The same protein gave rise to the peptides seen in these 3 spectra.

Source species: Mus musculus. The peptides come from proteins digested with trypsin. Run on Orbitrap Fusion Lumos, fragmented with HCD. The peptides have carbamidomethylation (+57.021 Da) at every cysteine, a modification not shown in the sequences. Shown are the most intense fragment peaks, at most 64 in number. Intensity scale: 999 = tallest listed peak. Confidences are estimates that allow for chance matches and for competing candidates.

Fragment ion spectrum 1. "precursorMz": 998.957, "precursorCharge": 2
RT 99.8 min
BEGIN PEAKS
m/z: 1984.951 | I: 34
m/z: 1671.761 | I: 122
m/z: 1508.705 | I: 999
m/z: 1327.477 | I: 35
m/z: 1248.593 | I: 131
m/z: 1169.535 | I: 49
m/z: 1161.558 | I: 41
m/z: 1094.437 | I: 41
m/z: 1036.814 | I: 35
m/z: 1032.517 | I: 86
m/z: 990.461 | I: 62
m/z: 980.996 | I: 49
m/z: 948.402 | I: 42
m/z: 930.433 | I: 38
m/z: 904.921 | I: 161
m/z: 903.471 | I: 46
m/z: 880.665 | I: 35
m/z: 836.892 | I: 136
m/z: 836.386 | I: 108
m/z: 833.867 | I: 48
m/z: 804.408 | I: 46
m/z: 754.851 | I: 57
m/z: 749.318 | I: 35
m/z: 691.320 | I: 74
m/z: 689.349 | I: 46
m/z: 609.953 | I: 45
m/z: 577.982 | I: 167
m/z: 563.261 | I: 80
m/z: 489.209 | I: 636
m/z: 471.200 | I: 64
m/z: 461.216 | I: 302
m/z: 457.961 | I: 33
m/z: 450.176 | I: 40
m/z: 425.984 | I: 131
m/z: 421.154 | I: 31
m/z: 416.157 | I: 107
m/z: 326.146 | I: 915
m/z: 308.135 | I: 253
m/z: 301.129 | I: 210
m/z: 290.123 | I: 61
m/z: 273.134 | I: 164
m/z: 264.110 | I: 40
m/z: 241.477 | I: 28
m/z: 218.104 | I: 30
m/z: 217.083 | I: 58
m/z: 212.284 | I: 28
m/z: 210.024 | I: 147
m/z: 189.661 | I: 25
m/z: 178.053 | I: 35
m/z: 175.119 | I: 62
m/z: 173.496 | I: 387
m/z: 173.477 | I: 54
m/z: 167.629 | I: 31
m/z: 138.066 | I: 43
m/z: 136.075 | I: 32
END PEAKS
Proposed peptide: TSHYPYSEEVLQLCDR - 0.99
Fragment ions: 136.075 = Imm-Y, 175.119 = y1, 217.083 = int SE, 273.134 = int HY-CO, 301.129 = int HY, 308.135 = b3-H2O, 326.146 = b3, 450.176 = y3, 461.216 = a4, 471.200 = b4-H2O, 489.209 = b4, 563.261 = y4, 691.320 = y5, 749.318 = b6, 754.851 = y12++, 804.408 = y6, 836.386 = y13++, 836.892 = y13++ isotope, 903.471 = y7, 904.921 = y14++, 1032.517 = y8, 1094.437 = b9, 1161.558 = y9, 1248.593 = y10, 1508.705 = y12, 1671.761 = y13

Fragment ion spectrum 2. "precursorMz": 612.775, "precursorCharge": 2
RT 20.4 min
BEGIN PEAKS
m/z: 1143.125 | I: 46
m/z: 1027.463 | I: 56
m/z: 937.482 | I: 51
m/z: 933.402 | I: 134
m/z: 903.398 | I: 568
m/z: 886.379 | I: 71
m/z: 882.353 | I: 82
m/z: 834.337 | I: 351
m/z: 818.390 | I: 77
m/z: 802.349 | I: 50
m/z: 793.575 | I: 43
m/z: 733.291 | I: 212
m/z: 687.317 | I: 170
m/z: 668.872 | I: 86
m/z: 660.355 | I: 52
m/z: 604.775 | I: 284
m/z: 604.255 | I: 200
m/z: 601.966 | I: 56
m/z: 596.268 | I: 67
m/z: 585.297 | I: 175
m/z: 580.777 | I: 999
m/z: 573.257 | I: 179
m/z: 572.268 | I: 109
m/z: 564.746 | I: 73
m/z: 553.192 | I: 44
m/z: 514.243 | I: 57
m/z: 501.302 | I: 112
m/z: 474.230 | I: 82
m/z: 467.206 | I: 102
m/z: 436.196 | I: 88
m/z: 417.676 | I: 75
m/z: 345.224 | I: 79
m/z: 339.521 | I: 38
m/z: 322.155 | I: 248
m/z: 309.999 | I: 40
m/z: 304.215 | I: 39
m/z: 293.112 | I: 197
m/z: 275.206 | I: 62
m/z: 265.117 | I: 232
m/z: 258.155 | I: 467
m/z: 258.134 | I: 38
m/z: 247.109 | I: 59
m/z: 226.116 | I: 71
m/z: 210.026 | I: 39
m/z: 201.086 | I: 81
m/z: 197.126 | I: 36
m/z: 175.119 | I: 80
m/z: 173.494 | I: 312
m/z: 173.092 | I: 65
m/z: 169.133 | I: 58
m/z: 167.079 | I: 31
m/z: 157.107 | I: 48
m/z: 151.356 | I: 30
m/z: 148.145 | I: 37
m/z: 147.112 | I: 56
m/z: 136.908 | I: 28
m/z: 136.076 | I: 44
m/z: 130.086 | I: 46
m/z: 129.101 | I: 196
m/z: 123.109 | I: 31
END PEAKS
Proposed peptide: RWTQDTDM[+15.9949]R - 0.95
Fragment ions: 157.107 = y1-H2O, 175.119 = y1, 258.155 = y2-CH4SO, 322.155 = y2, 474.230 = y4-CH4SO, 580.777 = precursor-CH4SO++, 604.255 = precursor-NH3++, 687.317 = b5, 882.353 = y7, 886.379 = b7-NH3, 903.398 = b7
Looks chimeric with: EYVTCHTCR (2+, m/z 613.26): 293.112 = b2, 436.196 = y3, 573.257 = y4, 733.291 = y5, 834.337 = y6, 933.402 = y7

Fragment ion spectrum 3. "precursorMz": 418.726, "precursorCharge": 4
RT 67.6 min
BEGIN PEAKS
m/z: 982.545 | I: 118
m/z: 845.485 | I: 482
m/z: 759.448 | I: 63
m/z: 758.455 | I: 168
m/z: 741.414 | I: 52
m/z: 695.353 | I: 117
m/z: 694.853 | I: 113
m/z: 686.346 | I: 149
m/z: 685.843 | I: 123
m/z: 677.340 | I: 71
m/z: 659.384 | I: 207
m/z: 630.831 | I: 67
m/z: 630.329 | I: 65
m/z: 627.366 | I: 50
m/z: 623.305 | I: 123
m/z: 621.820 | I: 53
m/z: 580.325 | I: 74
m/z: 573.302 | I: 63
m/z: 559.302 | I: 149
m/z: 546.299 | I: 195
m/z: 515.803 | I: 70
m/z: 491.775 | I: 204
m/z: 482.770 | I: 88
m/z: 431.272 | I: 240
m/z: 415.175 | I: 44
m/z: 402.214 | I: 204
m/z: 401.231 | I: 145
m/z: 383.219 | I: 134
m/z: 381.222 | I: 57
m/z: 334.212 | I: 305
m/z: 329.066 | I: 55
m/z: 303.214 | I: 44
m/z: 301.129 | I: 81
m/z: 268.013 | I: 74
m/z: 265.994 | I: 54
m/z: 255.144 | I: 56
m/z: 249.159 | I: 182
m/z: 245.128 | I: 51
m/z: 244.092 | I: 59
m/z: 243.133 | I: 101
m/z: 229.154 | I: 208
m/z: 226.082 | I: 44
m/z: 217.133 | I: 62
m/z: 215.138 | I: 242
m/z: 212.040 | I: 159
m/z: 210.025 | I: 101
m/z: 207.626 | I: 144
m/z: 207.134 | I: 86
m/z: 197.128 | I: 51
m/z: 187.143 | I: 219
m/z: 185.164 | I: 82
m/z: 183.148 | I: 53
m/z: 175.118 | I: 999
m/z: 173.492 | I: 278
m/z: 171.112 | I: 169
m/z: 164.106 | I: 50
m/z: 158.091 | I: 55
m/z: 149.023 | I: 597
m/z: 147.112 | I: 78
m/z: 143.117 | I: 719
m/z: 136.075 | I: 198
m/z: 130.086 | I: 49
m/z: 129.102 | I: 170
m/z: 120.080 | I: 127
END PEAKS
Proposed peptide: AVLENYHSVLDQKR - 0.99
Fragment ions: 136.075 = Imm-Y, 143.117 = a2, 158.091 = y1-NH3, 171.112 = b2, 175.118 = y1, 207.626 = y3-NH3++, 215.138 = int LE-CO, 226.082 = int EN-H2O, 243.133 = int LE, 244.092 = int EN, 301.129 = int YH, 303.214 = y2, 415.175 = int NYH, 431.272 = y3, 482.770 = y8-H2O++, 491.775 = y8++, 546.299 = y4, 573.302 = y9++, 621.820 = y10-NH3++, 630.329 = y10++, 630.831 = y10++ isotope, 659.384 = y5, 685.843 = y11-H2O++, 686.346 = y11-H2O++ isotope, 694.853 = y11++, 695.353 = y11++ isotope, 758.455 = y6, 845.485 = y7, 982.545 = y8

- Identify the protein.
  Beta-glucuronidase (Gusb, P12265).

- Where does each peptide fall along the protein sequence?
  RWTQDTDMR (110-118), TSHYPYSEEVLQLCDR (379-394), AVLENYHSVLDQKR (560-573).

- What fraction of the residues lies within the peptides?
  6% of the protein: 39 of 648 residues.